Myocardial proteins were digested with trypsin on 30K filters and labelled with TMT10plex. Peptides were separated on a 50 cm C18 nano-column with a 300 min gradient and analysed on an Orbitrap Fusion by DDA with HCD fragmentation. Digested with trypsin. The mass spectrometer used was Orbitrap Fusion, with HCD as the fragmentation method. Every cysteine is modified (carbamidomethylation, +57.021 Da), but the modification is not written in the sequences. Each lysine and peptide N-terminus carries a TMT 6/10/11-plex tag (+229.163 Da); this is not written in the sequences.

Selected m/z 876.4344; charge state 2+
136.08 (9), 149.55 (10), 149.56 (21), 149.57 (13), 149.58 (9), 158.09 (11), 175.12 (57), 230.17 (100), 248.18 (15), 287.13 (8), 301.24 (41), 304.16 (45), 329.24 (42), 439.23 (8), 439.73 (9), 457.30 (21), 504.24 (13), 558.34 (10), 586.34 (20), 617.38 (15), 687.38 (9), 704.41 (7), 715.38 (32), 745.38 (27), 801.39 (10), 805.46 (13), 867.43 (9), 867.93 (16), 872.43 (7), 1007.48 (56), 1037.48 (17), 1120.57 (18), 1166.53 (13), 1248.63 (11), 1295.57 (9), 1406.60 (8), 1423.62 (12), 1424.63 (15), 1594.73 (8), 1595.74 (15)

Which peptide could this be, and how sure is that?
VQEEYELQAEER
Conf.: 99%

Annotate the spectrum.
136.08: Imm-Y, 158.09: y1-NH3, 175.12: y1, 230.17: whole tag, 287.13: y2-NH3, 301.24: a1, 304.16: y2, 329.24: b1, 457.30: b2, 504.24: y4, 558.34: a3, 586.34: b3, 687.38: a4, 715.38: b4, 745.38: y6, 867.43: precursor-H2O^2, 867.93: precursor-NH3^2, 1007.48: b6, 1037.48: y8, 1120.57: b7, 1166.53: y9, 1248.63: b8, 1295.57: y10, 1406.60: y11-NH3, 1423.62: y11, 1424.63: y11 isotope
Another precursor seems to contribute: QQEGEASSQDMTAQVTSPSGK (3+, m/z 875.43): 617.38: y4, 704.41: y5, 801.39: b5, 805.46: y6, 872.43: b6